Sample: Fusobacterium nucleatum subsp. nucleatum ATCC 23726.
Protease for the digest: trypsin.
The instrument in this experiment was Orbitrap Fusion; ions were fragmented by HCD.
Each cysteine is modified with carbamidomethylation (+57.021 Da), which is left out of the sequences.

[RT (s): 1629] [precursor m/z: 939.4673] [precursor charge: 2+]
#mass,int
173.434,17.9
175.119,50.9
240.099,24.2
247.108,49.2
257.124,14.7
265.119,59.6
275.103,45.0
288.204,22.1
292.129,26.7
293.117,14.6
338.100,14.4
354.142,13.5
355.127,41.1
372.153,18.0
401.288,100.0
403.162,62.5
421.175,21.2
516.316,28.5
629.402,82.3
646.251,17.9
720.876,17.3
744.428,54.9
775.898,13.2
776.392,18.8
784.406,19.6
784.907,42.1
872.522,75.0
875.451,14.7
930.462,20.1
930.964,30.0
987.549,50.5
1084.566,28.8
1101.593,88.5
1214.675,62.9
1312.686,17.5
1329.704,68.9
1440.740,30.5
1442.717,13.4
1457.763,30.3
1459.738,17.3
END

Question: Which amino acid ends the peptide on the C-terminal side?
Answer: Residue: arginine (R).

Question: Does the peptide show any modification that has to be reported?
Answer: The answer is no.

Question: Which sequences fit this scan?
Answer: EYQQDLNDKDLDIIR (secure)

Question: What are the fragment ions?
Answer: 175.119 -> y1, 288.204 -> y2, 401.288 -> y3, 516.316 -> y4, 629.402 -> y5, 744.428 -> y6, 872.522 -> y7, 987.549 -> y8, 1101.593 -> y9, 1214.675 -> y10, 1329.704 -> y11, 1457.763 -> y12, 293.117 -> b2, 421.175 -> b3, 1084.566 -> y9-NH3, 1312.686 -> y11-NH3, 1440.740 -> y12-NH3, 720.876 -> y12-NH3^2, 784.406 -> y13-H2O^2, 784.907 -> y13-NH3^2, 275.103 -> b2-H2O, 403.162 -> b3-H2O, 646.251 -> b5-H2O, 265.119 -> a2, 930.462 -> p-H2O^2, 257.124 -> internal QQ, 292.129 -> internal YQ, 372.153 -> internal QQD, 930.964 -> p-H2O^2 isotope

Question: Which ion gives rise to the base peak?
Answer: The annotation at m/z 401.288 is y3, which stands for the last 3 residues (IIR), charge 1+.

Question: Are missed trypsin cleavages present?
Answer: The enzyme failed to cut after K9, giving a count of 1.